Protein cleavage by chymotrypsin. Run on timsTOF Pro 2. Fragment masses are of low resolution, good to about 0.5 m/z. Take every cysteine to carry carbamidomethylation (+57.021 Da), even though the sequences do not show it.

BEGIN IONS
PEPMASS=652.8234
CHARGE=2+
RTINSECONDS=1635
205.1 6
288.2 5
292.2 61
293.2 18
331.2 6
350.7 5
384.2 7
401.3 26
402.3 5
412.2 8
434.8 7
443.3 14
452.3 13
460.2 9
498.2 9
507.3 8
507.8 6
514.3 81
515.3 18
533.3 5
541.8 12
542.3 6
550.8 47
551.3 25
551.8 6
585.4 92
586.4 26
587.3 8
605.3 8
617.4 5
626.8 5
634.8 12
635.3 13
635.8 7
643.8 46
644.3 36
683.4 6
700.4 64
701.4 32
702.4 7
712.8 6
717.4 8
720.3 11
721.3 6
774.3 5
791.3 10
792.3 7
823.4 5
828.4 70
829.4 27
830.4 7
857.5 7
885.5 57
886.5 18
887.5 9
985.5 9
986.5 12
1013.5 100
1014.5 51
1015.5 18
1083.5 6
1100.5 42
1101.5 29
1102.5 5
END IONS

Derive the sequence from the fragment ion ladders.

A neutral mass of 1303.632 Da follows from the precursor at m/z 652.8234 with charge 2+.

Start at 19.018 (water plus a proton) and follow the y series from the C-terminus:
y1 205.1: +186.1 = W
y2 292.2: +87.1 = S
y ion 605.3: +313.1 = a stretch of undetermined residues
y ion 720.3: +115.0 = D
y ion 791.3: +71.0 = A
Delta (MH+ - last y): 513.3 = a stretch of undetermined residues

The b series is read from the N-terminus and starts from a proton (1.007):
b2 288.2: +287.2 = perhaps M + R, or T + W (order unknown)
b3 401.3: +113.1 = L/I
b4 514.3: +113.0 = L/I
b5 585.4: +71.1 = A
b6 700.4: +115.0 = D
b7 828.4: +128.0 = K/Q
b8 885.5: +57.1 = G
b9 1013.5: +128.0 = K/Q
b10 1100.5: +87.0 = S
Difference between MH+ less water and the last b ion: 186.1 = W

These singly charged ions give only part of the sequence: [287.2 Da]LLAD(K/Q)G(K/Q)SW. Mass does not tell L from I, so L stands for either.

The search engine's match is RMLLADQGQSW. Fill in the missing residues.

- RM: calculated 287.142, observed 287.2
Whole peptide: calculated 1303.634 Da, measured 1303.632.

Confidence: 99%
Ions assigned: b9 (1013.5) | b5 (585.4) | b4 (514.3) | b7 (828.4) | b6 (700.4) | y2 (292.2) | b8 (885.5) | b9 M+1 (1014.5) | b10^2+ (550.8) | precursor-H2O^2+ (643.8) | b10 (1100.5) | b6 M+1 (701.4) | b10 M+1 (1101.5) | b7 M+1 (829.4) | b3 (401.3) | b5 M+1 (586.4) | b4 M+1 (515.3) | b8^2+ (443.3) | y6 (720.3) | y7 (791.3) | y4-NH3 (460.2) | a9 (985.5) | b9^2+ (507.3) | y5 (605.3) | a8 (857.5) | b3-NH3 (384.2) | b6-NH3 (683.4) | y6 M+1 (721.3) | y1 (205.1) | b10-NH3 (1083.5) | b6^2+ (350.7) | b2 (288.2) | y7-NH3 (774.3)